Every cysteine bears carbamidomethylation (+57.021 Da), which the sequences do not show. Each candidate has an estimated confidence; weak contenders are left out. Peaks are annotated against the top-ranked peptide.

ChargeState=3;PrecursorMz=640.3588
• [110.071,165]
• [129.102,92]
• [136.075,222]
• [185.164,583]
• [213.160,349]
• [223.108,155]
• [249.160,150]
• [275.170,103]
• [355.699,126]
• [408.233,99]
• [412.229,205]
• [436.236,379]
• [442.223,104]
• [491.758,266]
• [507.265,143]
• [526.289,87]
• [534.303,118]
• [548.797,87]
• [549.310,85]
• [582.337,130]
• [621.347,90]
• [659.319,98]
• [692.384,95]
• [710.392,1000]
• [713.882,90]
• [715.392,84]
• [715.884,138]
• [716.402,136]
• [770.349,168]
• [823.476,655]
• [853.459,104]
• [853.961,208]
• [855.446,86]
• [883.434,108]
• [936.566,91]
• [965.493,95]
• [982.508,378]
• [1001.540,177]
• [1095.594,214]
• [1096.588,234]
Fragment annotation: 275.170 [y3 +AGK] | 412.229 [y4 +H] | 582.337 [y6 +GL] | 710.392 [y8 +AG] | 355.699 [y8++] | 823.476 [y9 +L] | 936.566 [y10 +L] | 715.392 [y14++] | 853.459 [y16++ +YL] | 213.160 [b2 +VL] | 982.508 [b8] | 491.758 [b8++] | 1095.594 [b9 +L] | 129.102 [y1-H2O] | 185.164 [a2] | 110.071 [imm(H)] | 136.075 [imm(Y)] | 853.961 [y16++ isotope]
Putative peptide: VLYLHNNQLLAGGLHAGK as its M+1 isotope
ID confidence: probable, 90%
Also possible: none
Modified residues: none
Formula: C87H140N26O23
Calculated mass: 1917.0585 Da
Share of listed intensity explained: 63%
Backbone bonds with an ion: 8 of 17
Source protein: Interleukin-36 receptor antagonist protein (IL36RN, Q9UBH0)
Position in protein: 18-35
Measured neutral mass: 1918.055 Da (M+1 peak)

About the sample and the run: The sample was sourced from Homo sapiens. Digestion of the proteins employed trypsin. For these spectra the fragmentation method was HCD.